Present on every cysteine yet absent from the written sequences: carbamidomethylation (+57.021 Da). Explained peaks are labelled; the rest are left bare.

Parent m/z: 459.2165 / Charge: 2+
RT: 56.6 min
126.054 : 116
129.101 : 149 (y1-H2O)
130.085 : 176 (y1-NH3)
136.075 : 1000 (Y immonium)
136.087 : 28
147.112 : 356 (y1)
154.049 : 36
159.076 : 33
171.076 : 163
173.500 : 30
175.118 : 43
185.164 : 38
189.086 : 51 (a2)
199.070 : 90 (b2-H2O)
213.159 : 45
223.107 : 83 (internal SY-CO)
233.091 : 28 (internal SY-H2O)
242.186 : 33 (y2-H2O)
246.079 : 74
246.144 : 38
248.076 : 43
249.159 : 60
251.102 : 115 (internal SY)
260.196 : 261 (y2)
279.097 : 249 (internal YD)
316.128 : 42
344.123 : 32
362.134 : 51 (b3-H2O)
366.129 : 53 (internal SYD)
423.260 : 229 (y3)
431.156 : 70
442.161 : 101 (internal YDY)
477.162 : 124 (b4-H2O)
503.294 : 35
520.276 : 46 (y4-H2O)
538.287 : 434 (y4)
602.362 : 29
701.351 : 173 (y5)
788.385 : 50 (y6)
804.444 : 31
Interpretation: ESYDYLK
Confidence: 99%
Other candidates: none close
Modified residues: none | Calculated mass: 916.4178 Da | Precursor mass error: +0.7 ppm | Intensity explained: 80% | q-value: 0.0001 | Measured neutral mass: 916.418 Da | Order taken from the database: none

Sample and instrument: The sample is from Mus musculus. Cells lysed in 4% sodium deoxycholate, reduced with DTT, alkylated with iodoacetamide, trypsin digested overnight, SDC removed by TFA precipitation, desalted on Oasis HLB µElution plate; LC-MS/MS on Orbitrap Fusion Lumos. Protease used: trypsin. MS/MS on Orbitrap Fusion Lumos, fragmentation by HCD.